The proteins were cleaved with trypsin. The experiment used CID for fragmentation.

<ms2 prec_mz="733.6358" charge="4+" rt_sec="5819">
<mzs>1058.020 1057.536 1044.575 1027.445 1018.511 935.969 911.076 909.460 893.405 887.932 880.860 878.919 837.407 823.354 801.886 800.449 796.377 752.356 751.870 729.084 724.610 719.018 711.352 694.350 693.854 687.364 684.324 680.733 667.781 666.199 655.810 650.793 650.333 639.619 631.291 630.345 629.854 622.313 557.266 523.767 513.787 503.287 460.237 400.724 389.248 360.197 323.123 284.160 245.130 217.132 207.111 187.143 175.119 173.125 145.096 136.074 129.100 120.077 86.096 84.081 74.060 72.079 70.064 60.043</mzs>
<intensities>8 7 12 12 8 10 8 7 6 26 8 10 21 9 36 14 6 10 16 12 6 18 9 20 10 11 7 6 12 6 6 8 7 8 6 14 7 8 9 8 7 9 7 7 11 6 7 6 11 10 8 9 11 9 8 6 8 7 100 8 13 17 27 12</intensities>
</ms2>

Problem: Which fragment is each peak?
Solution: Imm-S at 60.04 | Imm-P at 70.06 | Imm-V at 72.08 | Imm-T at 74.06 | Imm-K-NH3 at 84.08 | Imm-L/I at 86.10 | Imm-Y at 136.07 | y1 at 175.12 | int(PF-CO) at 217.13 | int(PF) at 245.13 | y3 at 389.25 | b7²⁺ at 400.72 | b4 at 460.24 | b9-H2O²⁺ at 513.79 | y8²⁺ at 523.77 | b11²⁺ at 629.85 | y11²⁺ at 650.33 | b6 at 687.36 | y12²⁺ at 693.85 | y19³⁺ at 711.35 | y6 at 796.38 | b7 at 800.45 | y14²⁺ at 801.89 | y15²⁺ at 837.41 | y16-H2O²⁺ at 878.92 | y16²⁺ at 887.93 | y7 at 909.46 | y17-NH3²⁺ at 935.97 | b9 at 1044.58 | y19-H2O²⁺ at 1057.54 | y19-NH3²⁺ at 1058.02

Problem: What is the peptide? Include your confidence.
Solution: KETTINLPFITATDSGPVHLEYDLTR
How sure: 99%

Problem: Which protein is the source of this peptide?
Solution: Chaperone protein DnaK (dnaK, Q9HHB9), residues 251 to 276.